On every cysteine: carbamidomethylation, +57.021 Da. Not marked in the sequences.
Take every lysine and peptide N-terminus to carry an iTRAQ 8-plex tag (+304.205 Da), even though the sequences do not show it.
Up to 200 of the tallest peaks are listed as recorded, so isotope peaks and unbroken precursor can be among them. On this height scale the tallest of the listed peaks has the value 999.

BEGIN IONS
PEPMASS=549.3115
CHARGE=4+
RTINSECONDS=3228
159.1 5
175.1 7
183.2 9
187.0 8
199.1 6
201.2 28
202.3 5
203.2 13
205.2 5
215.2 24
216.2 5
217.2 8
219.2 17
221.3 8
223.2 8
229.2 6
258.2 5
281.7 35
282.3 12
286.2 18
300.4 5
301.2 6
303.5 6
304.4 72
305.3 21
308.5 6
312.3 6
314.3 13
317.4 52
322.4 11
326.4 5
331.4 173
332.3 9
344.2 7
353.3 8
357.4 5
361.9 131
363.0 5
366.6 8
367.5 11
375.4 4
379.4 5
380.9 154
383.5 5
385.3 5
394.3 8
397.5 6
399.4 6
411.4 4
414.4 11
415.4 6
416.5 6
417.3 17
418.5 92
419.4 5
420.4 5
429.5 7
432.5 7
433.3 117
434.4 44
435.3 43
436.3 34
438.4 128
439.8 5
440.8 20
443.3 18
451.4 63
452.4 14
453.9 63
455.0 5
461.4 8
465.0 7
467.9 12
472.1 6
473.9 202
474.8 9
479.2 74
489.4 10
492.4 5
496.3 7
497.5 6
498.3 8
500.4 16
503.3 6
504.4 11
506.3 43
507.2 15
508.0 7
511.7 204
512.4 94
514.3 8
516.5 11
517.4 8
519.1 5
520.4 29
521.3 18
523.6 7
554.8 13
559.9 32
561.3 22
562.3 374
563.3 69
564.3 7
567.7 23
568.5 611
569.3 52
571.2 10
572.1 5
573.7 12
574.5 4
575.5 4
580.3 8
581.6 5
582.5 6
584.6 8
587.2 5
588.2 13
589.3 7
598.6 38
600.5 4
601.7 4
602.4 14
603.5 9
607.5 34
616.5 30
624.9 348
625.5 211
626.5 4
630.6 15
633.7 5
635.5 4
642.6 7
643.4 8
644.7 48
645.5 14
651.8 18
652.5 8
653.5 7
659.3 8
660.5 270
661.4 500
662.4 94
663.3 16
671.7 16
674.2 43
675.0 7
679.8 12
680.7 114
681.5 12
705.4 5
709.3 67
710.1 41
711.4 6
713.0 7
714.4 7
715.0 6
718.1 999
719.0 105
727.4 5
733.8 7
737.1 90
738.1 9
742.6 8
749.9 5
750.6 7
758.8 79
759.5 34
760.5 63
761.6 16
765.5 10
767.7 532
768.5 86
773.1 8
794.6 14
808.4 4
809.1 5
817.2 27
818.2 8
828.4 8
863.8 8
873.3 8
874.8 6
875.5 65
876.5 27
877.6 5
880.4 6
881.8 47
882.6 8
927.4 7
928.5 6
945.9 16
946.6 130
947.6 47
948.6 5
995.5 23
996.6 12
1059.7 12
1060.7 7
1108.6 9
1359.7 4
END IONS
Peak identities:
607.5 → y2
304.4 → y2++
361.9 → y3++
418.5 → y4++
453.9 → y5++
511.7 → y6++
568.5 → y7++
624.9 → y8++
660.5 → y9++
718.1 → y10++
479.2 → y10+++
767.7 → y11++
512.4 → y11+++
817.2 → y12++
881.8 → y13++
433.3 → b1
562.3 → b2
661.4 → b3
331.4 → b3++
760.5 → b4
380.9 → b4++
875.5 → b5
438.4 → b5++
946.6 → b6
473.9 → b6++
680.7 → b10++
737.1 → b11++
434.4 → b1 M+1
563.3 → b2 M+1
662.4 → b3 M+1
761.6 → b4 M+1
876.5 → b5 M+1
947.6 → b6 M+1
Putative IDs:
* QEVVDALNDAIDKR: almost certain, 99%
Monoisotopic mass: 2193.2215 Da; Share of listed intensity explained: 71%; Bonds covered: 12 of 13; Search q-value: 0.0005; Order not fixed by the main ion series: K13-R14

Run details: The analysed material came from Rattus rattus. Experimental condition: material: INS-1E insulinoma cells; strain: INS-1E. The digesting enzyme was trypsin. Which instrument and fragmentation? LTQ Orbitrap Velos and CID. MS2 resolution: low (0.5 m/z tolerance).